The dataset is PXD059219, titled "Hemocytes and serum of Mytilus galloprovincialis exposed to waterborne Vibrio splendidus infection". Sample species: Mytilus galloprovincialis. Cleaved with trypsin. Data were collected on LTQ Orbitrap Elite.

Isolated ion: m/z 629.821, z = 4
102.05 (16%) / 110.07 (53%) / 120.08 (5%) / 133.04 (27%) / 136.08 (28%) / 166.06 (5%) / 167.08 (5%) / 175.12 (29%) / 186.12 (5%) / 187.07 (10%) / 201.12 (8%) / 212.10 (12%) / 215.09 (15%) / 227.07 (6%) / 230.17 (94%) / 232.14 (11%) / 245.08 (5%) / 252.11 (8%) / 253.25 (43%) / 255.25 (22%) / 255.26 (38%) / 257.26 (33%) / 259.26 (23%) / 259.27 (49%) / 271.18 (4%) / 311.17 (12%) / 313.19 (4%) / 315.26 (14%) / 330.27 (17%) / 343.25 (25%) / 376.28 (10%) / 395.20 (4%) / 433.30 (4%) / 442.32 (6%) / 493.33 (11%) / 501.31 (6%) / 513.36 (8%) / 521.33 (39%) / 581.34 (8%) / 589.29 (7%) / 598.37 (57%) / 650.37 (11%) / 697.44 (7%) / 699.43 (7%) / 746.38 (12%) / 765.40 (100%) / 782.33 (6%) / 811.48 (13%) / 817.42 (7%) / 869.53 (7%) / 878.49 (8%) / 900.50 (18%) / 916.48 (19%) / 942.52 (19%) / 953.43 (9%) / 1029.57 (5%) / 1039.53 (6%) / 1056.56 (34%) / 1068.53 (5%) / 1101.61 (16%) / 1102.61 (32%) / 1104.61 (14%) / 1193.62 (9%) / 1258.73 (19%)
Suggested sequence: K[+229.1629]YEDIC[+57.0215]PSTHNMNVPNVIR
Match confidence: near certain, 98%
Chemical formula: C105[13C]4H175N30[15N]O33S2
Intensity explained: 52%
Cleavages seen: 12 of 18
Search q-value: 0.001
Source protein: Translation initiation factor 5A (MGAL_10B070807, A0A8B6BUC5)
Position in protein: 71-89
Taxon: Mytilus galloprovincialis
Order not fixed by the main ion series: K1-Y2, C6-T9, N16-I18
Fragment assignments:
102.05 (16%) <imm E> / 110.07 (53%) <imm H> / 120.08 (5%) <?> / 133.04 (27%) <imm C(cam)> / 136.08 (28%) <imm Y> / 166.06 (5%) <?> / 167.08 (5%) <?> / 175.12 (29%) <y1> / 186.12 (5%) <?> / 187.07 (10%) <?> / 201.12 (8%) <?> / 212.10 (12%) <?> / 215.09 (15%) <?> / 227.07 (6%) <?> / 230.17 (94%) <intact tag> / 232.14 (11%) <?> / 245.08 (5%) <?> / 252.11 (8%) <?> / 253.25 (43%) <?> / 255.25 (22%) <?> / 255.26 (38%) <?> / 257.26 (33%) <?> / 259.26 (23%) <?> / 259.27 (49%) <?> / 271.18 (4%) <y2-NH3> / 311.17 (12%) <int NVP> / 313.19 (4%) <?> / 315.26 (14%) <?> / 330.27 (17%) <a1> / 343.25 (25%) <?> / 376.28 (10%) <?> / 395.20 (4%) <?> / 433.30 (4%) <?> / 442.32 (6%) <?> / 493.33 (11%) <a2> / 501.31 (6%) <y4> / 513.36 (8%) <?> / 521.33 (39%) <b2> / 581.34 (8%) <y5-NH3> / 589.29 (7%) <?> / 598.37 (57%) <y5> / 650.37 (11%) <b3> / 697.44 (7%) <y6> / 699.43 (7%) <?> / 746.38 (12%) <?> / 765.40 (100%) <b4> / 782.33 (6%) <?> / 811.48 (13%) <y7> / 817.42 (7%) <?> / 869.53 (7%) <?> / 878.49 (8%) <b5> / 900.50 (18%) <?> / 916.48 (19%) <?> / 942.52 (19%) <y8> / 953.43 (9%) <?> / 1029.57 (5%) <?> / 1039.53 (6%) <y9-NH3> / 1056.56 (34%) <y9> / 1068.53 (5%) <?> / 1101.61 (16%) <?> / 1102.61 (32%) <?> / 1104.61 (14%) <?> / 1193.62 (9%) <y10> / 1258.73 (19%) <?>